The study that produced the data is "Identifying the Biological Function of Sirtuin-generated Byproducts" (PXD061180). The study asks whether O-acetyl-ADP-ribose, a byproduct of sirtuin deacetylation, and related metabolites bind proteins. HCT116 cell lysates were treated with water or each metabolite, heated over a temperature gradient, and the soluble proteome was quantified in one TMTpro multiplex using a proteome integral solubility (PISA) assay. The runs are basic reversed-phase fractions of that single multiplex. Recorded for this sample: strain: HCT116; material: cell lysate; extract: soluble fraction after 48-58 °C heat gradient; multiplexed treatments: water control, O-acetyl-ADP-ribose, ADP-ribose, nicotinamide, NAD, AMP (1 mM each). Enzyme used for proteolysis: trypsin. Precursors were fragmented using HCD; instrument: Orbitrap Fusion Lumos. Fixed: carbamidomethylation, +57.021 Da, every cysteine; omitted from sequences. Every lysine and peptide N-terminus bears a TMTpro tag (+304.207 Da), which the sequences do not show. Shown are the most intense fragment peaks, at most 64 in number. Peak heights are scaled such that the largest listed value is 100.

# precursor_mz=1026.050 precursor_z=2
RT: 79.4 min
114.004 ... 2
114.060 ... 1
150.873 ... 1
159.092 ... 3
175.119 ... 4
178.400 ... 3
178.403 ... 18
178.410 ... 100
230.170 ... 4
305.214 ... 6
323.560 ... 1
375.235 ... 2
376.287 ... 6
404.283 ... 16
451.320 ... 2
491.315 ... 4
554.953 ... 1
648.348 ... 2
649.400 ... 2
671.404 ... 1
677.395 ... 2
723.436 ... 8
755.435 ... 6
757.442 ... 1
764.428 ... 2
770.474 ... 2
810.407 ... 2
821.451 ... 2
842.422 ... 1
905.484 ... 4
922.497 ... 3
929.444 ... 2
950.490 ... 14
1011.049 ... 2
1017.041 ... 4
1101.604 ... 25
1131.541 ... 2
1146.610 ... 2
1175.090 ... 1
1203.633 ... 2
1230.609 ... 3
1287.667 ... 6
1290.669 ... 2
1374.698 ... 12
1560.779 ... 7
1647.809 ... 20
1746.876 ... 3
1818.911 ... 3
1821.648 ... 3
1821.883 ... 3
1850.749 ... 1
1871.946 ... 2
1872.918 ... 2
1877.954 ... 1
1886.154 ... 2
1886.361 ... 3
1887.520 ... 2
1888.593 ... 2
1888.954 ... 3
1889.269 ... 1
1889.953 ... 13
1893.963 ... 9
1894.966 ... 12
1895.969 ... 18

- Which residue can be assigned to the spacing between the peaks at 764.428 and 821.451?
  Here the gap is 57.023, a match for glycine (G) with its residue mass of 57.021.

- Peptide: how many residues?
  It contains 16 residues.

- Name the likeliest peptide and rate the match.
  VSWSGEPVGSISWSIR
Confidence in the match: 0.99

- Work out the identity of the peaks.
  Imm-W = 159.092; y1 = 175.119; intact tag = 305.214; y3 = 375.235; a1 = 376.287; b1 = 404.283; b2 = 491.315; y5 = 648.348; a3 = 649.400; b3 = 677.395; b4 = 764.428; b5 = 821.451; y8 = 905.484; a6 = 922.497; b6 = 950.490; precursor-H2O++ = 1017.041; y10 = 1101.604; b8 = 1146.610; b9 = 1203.633; y12 = 1287.667; b10 = 1290.669; y13 = 1374.698; y14 = 1560.779; y15 = 1647.809

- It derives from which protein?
  Spermatogenesis-defective protein 39 homolog (VIPAS39, Q9H9C1), residues 57 to 72.